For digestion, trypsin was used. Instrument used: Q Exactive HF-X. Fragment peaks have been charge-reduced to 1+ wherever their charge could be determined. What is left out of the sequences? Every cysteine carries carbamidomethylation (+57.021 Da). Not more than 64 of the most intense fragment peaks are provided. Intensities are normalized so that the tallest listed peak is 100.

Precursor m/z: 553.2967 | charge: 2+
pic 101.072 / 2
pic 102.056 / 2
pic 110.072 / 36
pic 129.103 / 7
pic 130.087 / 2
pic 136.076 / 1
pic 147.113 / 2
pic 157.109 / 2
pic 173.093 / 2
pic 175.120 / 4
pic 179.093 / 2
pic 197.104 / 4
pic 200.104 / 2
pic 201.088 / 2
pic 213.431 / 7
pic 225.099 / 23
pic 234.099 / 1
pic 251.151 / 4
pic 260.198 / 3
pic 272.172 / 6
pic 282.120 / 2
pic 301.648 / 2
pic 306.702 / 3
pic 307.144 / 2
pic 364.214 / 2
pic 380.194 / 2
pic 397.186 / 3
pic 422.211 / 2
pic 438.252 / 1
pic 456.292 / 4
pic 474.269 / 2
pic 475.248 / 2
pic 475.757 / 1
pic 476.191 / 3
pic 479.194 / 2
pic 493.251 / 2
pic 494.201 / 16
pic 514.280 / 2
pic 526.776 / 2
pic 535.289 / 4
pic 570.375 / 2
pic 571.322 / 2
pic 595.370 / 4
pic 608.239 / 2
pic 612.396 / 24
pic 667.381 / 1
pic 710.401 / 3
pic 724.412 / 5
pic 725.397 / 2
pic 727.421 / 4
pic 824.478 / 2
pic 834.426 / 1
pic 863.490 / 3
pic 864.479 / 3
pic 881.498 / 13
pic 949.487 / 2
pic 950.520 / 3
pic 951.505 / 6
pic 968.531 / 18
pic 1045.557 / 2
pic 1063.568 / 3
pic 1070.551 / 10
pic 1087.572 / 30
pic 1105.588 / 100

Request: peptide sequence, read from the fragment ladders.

Precursor at m/z 553.2967 and 2+, hence neutral mass 1104.579 Da.

y ladder from the C-terminus, baseline water + proton = 19.018:
y1 175.120: +156.102 = R
y2 272.172: +97.052 = P
y(n) 612.396: +340.224 = a gap, left open
y(n) 727.421: +115.025 = perhaps D
y(n) 824.478: +97.057 = P
y(n) 881.498: +57.020 = G
y(n) 968.531: +87.033 = S
From the last y ion to the whole peptide (MH+): 137.06 = H

b series, N-terminal end first, starting from the mass of a proton (1.007):
b2 225.099: +224.092 = a gap that may be H + S (this step gives no order)
b3 282.120: +57.021 = G
b5 494.201: +212.081 = a gap that may be D + P (this step gives no order)
b(n) 834.426: +340.225 = a gap, left open
The gap from the last b ion to the whole peptide (MH+, less water) is 253.15, which corresponds to a gap that may be P + R (this step gives no order)

That gives HSGP(115.025 Da)(340.225 Da)PR; these steps do not settle the rest.

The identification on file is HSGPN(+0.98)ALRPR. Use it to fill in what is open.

N(+0.98) accounts for the 115.025 gap (calc. 115.027).
ALR accounts for the 340.225 gap (calc. 340.222).
Whole peptide: calculated 1104.579 Da, measured 1104.579.

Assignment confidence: 0.99
Peak labels: 1105.588: p, 110.072: Imm-H, 612.396: y5, 225.099: b2, 968.531: y9, 494.201: b5, 881.498: y8, 272.172: y2, 951.505: y9-NH3, 727.421: y6, 197.104: a2, 595.370: y5-NH3, 175.120: y1, 950.520: y9-H2O, 864.479: y8-NH3, 476.191: b5-H2O, 306.702: y5(2+), 710.401: y6-NH3, 824.478: y7, 157.109: y1-H2O, 282.120: b3, 364.214: y6(2+), 834.426: b8